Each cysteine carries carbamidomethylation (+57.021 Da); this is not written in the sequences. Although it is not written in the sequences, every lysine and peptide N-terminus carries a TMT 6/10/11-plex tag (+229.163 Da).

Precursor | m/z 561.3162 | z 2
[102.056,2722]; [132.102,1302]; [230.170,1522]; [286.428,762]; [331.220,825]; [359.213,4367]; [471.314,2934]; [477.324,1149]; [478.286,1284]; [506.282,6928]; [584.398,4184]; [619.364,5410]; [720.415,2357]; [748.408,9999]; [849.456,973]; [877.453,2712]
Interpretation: EFLEELL
ID confidence: 99%
Alternative assignments: n/a
Formula: C50[13C]4H85N8[15N]O16; Matched intensity: 82%; Bond coverage: 6 of 6; Specificity: one end was not made by the enzyme; Order not shown by the fragments: none
Ion assignments: 102.056 (imm. E), 132.102 (y1), 230.170 (tag ion), 331.220 (a1), 359.213 (b1), 478.286 (a2), 506.282 (b2), 619.364 (b3), 720.415 (a4), 748.408 (b4), 849.456 (a5), 877.453 (b5)

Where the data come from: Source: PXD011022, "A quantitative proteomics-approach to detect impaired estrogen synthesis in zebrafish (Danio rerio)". Source organism: Danio rerio. Sample details: material: liver; time: 21 days exposure. The proteins were cleaved with trypsin. Data acquired on Q Exactive.